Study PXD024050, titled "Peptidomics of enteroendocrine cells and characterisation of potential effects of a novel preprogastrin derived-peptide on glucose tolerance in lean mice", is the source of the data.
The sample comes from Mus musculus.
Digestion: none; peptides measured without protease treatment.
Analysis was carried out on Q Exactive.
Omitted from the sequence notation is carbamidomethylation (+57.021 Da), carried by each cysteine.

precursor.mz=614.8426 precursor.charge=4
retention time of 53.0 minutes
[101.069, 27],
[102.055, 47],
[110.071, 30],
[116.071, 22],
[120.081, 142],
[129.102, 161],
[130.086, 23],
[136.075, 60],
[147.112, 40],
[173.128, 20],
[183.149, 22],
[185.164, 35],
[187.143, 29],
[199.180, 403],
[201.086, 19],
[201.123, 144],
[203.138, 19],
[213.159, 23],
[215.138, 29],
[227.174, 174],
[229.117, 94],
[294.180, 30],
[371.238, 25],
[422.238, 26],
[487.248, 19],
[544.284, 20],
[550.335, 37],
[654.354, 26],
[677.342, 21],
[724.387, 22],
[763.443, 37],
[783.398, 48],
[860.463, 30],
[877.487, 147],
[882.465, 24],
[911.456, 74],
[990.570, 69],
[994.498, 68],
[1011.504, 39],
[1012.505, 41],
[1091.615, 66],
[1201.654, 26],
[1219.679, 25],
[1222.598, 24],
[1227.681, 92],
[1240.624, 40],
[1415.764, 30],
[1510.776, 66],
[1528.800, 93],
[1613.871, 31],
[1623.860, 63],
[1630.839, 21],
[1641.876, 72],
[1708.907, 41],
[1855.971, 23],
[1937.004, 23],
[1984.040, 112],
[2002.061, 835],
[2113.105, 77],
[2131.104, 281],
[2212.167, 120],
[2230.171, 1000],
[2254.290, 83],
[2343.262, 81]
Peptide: LIVEPSRELAEQTLNNVKQFK
Confidence: near certain
Monoisotopic mass: 2455.3435 Da | Precursor error: -0.9 ppm | Matched intensity: 77% | Cleavages seen: 13 of 20 | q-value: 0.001 | Source protein: ATP-dependent RNA helicase DDX1 (Ddx1, Q91VR5) | Location: 290-310 | Protein's organism: Mus musculus | Residues whose order the peaks leave open: P5-E11, N16-V17
Ion assignments:
| m/z | ion |
|---|---|
| 2230.171 | y(19) |
| 2002.061 | y(17) |
| 199.180 | a(2) |
| 2131.104 | y(18) |
| 227.174 | b(2) |
| 129.102 | y(1)-H2O |
| 877.487 | y(7) |
| 201.123 | VE-CO internal |
| 120.081 | immonium F |
| 2212.167 | y(19)-H2O |
| 1984.040 | y(17)-H2O |
| 229.117 | VE internal |
| 2343.262 | y(20) |
| 2113.105 | y(18)-H2O |
| 990.570 | y(8) |
| 1091.615 | y(9) |
| 102.055 | immonium E |
| 147.112 | y(1) |
| 763.443 | y(6) |
| 550.335 | y(4) |
| 185.164 | IV-CO internal |
| 860.463 | y(7)-NH3 |
| 294.180 | y(2) |
| 187.143 | TL-CO internal |
| 215.138 | TL internal |
| 654.354 | PSRELA internal |
| 422.238 | y(3) |
| 1201.654 | y(10)-H2O |
| 1219.679 | y(10) |
| 213.159 | IV internal |
| 130.086 | y(1)-NH3 |
| 201.086 | AE internal |